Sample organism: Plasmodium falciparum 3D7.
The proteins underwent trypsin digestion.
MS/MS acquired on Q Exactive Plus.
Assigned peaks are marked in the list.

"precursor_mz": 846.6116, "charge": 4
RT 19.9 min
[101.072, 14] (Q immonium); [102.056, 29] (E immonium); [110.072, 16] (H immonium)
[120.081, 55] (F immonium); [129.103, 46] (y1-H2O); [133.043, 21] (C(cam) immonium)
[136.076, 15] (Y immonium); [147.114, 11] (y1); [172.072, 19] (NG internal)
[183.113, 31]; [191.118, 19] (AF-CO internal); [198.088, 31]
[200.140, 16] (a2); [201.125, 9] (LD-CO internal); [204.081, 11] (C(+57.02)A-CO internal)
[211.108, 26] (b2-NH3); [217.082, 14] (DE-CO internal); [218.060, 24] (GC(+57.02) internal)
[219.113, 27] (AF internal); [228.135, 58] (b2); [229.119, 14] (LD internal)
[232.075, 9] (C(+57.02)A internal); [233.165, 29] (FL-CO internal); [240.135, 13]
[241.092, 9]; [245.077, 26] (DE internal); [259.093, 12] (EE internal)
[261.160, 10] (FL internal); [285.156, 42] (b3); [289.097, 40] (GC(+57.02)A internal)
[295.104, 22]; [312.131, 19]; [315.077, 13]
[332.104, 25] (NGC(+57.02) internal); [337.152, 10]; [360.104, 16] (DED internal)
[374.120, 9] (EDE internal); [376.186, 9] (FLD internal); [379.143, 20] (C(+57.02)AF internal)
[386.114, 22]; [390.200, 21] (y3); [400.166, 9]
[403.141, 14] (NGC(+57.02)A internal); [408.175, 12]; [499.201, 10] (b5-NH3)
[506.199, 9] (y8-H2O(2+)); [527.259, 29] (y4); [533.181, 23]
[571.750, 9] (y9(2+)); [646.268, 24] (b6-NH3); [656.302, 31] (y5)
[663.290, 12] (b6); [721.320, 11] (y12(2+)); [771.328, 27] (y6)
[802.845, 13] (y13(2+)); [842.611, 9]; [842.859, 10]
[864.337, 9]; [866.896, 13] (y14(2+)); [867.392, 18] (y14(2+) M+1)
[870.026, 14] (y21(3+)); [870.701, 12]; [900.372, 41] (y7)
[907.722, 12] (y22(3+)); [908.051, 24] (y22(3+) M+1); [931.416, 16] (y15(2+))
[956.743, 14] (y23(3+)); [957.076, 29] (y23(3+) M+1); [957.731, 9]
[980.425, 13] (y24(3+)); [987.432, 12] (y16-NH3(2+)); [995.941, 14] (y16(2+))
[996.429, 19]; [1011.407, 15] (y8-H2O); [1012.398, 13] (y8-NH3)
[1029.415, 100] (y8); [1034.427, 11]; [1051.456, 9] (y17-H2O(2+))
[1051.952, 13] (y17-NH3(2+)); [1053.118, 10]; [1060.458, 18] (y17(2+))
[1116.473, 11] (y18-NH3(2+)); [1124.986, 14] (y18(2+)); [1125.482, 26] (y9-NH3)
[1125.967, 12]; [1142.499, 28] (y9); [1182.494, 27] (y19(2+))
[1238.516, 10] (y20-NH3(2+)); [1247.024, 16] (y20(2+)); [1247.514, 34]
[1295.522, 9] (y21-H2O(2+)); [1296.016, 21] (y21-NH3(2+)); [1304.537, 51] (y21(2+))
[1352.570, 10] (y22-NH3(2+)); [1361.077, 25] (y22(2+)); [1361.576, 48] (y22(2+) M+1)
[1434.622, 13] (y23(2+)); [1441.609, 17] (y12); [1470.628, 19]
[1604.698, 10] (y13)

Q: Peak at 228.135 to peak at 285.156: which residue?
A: Gap 57.021: glycine (G), residue mass 57.021.

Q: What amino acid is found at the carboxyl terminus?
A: Lysine, written K.

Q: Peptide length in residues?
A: Residues: 28.

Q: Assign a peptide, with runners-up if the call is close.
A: {"INGC(+57.02)AFLDEDEEEEKYGNQIEEDEHNEK": 0.99}

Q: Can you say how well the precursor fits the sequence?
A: Theoretical m/z = 846.6087, thus error = +3.5 ppm.

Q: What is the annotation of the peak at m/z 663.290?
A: m/z 663.290 = b6; the first 6 residues (INGCAF), charge 1+.